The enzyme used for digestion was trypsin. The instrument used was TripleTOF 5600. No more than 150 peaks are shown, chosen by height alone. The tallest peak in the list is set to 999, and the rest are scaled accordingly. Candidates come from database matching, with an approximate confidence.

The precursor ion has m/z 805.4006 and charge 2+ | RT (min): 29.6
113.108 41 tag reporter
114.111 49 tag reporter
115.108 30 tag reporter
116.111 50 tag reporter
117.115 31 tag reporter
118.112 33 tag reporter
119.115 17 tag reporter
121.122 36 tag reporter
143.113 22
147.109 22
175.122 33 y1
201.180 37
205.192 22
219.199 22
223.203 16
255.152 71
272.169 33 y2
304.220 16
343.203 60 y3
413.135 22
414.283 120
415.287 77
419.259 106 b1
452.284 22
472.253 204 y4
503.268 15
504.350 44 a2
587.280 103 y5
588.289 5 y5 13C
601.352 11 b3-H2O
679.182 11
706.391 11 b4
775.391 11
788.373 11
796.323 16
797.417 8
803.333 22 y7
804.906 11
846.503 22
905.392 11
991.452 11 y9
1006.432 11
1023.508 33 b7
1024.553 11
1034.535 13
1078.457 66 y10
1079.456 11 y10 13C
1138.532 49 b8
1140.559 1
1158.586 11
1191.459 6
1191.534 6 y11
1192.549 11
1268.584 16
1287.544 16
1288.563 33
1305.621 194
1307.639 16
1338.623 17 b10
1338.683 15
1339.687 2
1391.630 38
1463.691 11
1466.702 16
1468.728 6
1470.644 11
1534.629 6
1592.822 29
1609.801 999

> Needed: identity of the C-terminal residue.
Arginine, written R.

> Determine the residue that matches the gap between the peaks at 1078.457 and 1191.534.
They sit 113.077 apart, and that matches leucine or isoleucine (L/I) (residue mass 113.084).

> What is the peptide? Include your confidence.
(itraq8)-NLSSTTDDEAPR (prob. 99%)

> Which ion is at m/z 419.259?
What appears at m/z 419.259 is b1, namely the first residue (N), charge 1+.

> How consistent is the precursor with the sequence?
The calculated m/z equals 805.4022; accordingly, the error equals -2.0 ppm.

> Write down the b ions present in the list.
b1, b4, b7, b8 and b10.

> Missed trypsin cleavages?
It has none.